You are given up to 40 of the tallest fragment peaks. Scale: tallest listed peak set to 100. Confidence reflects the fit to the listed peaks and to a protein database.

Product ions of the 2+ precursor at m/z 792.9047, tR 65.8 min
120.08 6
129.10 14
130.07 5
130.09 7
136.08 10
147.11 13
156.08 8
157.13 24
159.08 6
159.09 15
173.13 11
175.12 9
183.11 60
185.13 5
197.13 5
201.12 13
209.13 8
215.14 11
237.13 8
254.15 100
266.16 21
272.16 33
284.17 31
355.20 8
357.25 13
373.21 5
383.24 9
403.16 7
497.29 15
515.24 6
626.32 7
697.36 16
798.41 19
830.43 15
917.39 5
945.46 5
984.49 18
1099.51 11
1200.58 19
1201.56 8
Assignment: LSAITDWTAENVHK [99%]
Modifications: none; Chemical formula: C70H109N19O23; Calculated mass: 1583.7944 Da; Intensity explained: 83%; Bonds covered: 12 of 13; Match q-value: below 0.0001; Order not fixed by the main ion series: L1-S2
Peak assignments:
mz,ion
254.15,b3-H2O+
183.11,b2-H2O+
272.16,b3+
284.17,y2+
157.13,int AI-CO
266.16,y2-H2O+
798.41,y7+
1200.58,y10+
984.49,y8+
697.36,y6+
497.29,y4+
159.09,imm(W)
129.10,y1-H2O+
201.12,b2+
147.11,y1+
215.14,int IT
173.13,a2+
1099.51,y9+
383.24,y3+
237.13,int VH
403.16,int TDW
130.09,y1-NH3+
626.32,y5+
159.08,int SA
373.21,int SAIT
185.13,int AI
197.13,int IT-H2O

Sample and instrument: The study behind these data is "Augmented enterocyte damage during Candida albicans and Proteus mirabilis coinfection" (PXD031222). The study covers Candida albicans and Proteus mirabilis HI4320. Recorded for this sample: strain: HI4320; medium: KBM cell culture medium; treatment: none (unconditioned medium); time: 5 h. The sample was digested using trypsin. The mass spectrometer used for acquisition was Q Exactive HF.